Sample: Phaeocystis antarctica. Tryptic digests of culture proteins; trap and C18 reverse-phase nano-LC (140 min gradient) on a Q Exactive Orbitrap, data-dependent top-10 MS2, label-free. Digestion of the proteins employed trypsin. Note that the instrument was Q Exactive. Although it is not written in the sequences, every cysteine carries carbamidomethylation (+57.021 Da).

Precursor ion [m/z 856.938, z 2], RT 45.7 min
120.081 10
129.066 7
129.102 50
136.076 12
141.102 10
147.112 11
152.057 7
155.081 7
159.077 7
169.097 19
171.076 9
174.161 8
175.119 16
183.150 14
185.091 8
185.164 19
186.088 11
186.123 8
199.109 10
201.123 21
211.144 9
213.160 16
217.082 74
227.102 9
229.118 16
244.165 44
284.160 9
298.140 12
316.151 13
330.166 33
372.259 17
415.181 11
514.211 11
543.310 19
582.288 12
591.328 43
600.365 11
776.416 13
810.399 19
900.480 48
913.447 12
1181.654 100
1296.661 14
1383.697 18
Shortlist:
1) TDLSDPALNADLDKPK [0.99]
Molecular formula: C73H121N19O28
Theoretical neutral mass: 1711.8628 Da
Cleavages seen: 9 of 15
Taxon: Phaeocystis antarctica
Explained peaks:
129.102 y1-H2O
141.102 internal PA-CO
147.112 y1
169.097 internal PA
186.088 internal NA
201.123 internal LS
217.082 b2
229.118 internal DL
244.165 y2
298.140 internal DLS-H2O
316.151 internal DLS
330.166 b3
372.259 y3
415.181 internal ADLD
514.211 b5-H2O
582.288 internal PALNAD
591.328 y11(2+)
600.365 y5
900.480 y8
1181.654 y11
1296.661 y12
1383.697 y13